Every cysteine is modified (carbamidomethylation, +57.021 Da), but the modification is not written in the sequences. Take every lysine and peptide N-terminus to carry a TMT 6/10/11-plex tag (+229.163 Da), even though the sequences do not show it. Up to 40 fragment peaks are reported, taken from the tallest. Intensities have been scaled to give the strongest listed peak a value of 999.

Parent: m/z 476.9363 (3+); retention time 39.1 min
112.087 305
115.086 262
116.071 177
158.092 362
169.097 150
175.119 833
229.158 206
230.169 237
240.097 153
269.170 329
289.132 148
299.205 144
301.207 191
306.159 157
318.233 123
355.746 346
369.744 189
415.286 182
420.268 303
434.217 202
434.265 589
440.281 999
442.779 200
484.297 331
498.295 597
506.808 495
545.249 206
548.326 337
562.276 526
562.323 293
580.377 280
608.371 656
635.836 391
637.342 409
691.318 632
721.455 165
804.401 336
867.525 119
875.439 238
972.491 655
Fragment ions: 175.119 y(1) +R, 306.159 y(2) +M, 434.217 y(3) +Q, 562.276 y(4) +Q, 691.318 y(5) +E, 804.401 y(6) +L, 875.439 y(7) +A, 972.491 y(8) +P, 301.207 b(1) +A, 229.158 b(2)²⁺ +R, 369.744 b(5)²⁺ +PAL, 867.525 b(6) +E, 434.265 b(6)²⁺, 498.295 b(7)²⁺ +Q, 562.323 b(8)²⁺ +Q, 158.092 y(1)-NH3, 289.132 y(2)-NH3, 545.249 y(4)-NH3, 440.281 b(2)-NH3, 269.170 b(3)-NH3²⁺, 608.371 b(4)-NH3, 721.455 b(5)-NH3, 169.097 int. PA, 112.087 imm. R-NH3, 230.169 intact tag
First choice: ARPALEQQMR [near certain, 99%]
Modifications: only the fixed ones
Formula: C57[13C]4H106N19[15N]O17S
Monoisotopic mass: 1427.7870 Da
Error: +0.0 ppm
Protein: RH66388p (Dmel\CG14756, Q7JRA5)
Species: Drosophila melanogaster
Observed mass: 1427.787 Da
Order not shown by the fragments: none

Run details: The sample originates from Drosophila melanogaster. Proteolysis was carried out with trypsin. Run on Orbitrap Fusion, fragmented with HCD.